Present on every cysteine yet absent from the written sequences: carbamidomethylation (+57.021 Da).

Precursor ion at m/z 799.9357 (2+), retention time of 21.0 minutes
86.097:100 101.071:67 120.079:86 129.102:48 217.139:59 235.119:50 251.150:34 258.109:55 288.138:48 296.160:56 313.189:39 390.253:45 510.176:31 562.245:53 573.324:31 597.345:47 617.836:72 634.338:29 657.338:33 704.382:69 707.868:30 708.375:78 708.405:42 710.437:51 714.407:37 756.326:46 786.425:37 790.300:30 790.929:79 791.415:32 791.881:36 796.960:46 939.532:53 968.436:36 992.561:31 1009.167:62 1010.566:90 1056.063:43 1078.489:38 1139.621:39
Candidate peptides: {"ALFQEAQTLHALTR": "99%"}
Modifications: none
Molecular formula: C71H115N21O21
Mass error: -0.5 ppm
Share of listed intensity explained: 37%
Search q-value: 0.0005
Neutral mass: 1597.857 Da
Order not fixed by the main ion series: A1-L2, Q7-T8, H10-R14
Matched peaks:
86.097 100 imm. L/I
101.071 67 imm. Q
120.079 86 imm. F
129.102 48 unassigned
217.139 59 unassigned
235.119 50 unassigned
251.150 34 unassigned
258.109 55 unassigned
288.138 48 unassigned
296.160 56 unassigned
313.189 39 unassigned
390.253 45 unassigned
510.176 31 unassigned
562.245 53 unassigned
573.324 31 unassigned
597.345 47 y5
617.836 72 unassigned
634.338 29 y11++
657.338 33 unassigned
704.382 69 unassigned
707.868 30 y12++
708.375 78 unassigned
708.405 42 unassigned
710.437 51 y6
714.407 37 unassigned
756.326 46 unassigned
786.425 37 unassigned
790.300 30 unassigned
790.929 79 p-H2O++
791.415 32 p-NH3++
791.881 36 unassigned
796.960 46 unassigned
939.532 53 y8
968.436 36 unassigned
992.561 31 y9-H2O
1009.167 62 unassigned
1010.566 90 y9
1056.063 43 unassigned
1078.489 38 unassigned
1139.621 39 y10

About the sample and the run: The sample was prepared from Equus caballus. Conditions of this sample: material: spermatozoa; method: reversed-phase UHPLC, positive ESI, Q-TOF, auto MS/MS, label-free. Proteins were proteolysed with trypsin. Dissociation method: CID.